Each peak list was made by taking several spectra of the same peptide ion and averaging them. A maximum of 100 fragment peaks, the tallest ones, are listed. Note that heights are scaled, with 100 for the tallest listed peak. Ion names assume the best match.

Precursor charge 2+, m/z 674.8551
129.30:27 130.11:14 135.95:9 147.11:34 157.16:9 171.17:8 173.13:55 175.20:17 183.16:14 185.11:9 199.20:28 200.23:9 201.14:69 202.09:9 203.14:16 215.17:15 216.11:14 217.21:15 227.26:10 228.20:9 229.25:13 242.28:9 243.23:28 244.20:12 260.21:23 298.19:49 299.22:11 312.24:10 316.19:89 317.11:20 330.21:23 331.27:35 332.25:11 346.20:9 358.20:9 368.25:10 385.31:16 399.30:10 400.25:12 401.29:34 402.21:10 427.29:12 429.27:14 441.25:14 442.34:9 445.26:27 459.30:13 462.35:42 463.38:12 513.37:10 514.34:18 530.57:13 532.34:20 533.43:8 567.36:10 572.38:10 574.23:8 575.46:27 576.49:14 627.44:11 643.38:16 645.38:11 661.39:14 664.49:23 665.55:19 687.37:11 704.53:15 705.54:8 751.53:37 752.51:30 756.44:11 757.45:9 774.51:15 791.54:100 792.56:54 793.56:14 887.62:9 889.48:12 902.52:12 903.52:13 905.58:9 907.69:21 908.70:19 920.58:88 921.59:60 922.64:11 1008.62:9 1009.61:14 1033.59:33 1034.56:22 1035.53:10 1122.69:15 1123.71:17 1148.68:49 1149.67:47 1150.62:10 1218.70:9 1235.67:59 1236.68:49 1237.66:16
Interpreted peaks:
  147.11 y1
  260.21 y2
  331.27 y3
  462.35 y4
  575.46 y5
  704.53 y6
  791.54 y7
  920.58 y8
  1033.59 y9
  1148.68 y10
  1235.67 y11
  201.14 b2
  316.19 b3
  429.27 b4
  645.38 b6
  242.28 y2-H2O
  243.23 y2-NH3
  445.26 y4-NH3
  902.52 y8-H2O
  903.52 y8-NH3
  183.16 b2-H2O
  298.19 b3-H2O
  627.44 b6-H2O
  756.44 b7-H2O
  173.13 a2
  401.29 a4
  774.51 b7 or y7-NH3
  463.38 y4 iso1
  705.54 y6 iso1
  792.56 y7 iso1
  921.59 y8 iso1
  1034.56 y9 iso1
  1236.68 y11 iso1
Proposed peptides:
1) ISDLESELMALK: firm
Chemical formula: C58H101N13O21S
Theoretical neutral mass: 1347.6956 Da
Share of listed intensity explained: 55%
Backbone bonds with an ion: 11 of 11
Order not fixed by the main ion series: none

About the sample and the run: Species of origin: Zea mays. Fragmentation used: HCD. MS2 resolution: low (0.5 m/z tolerance).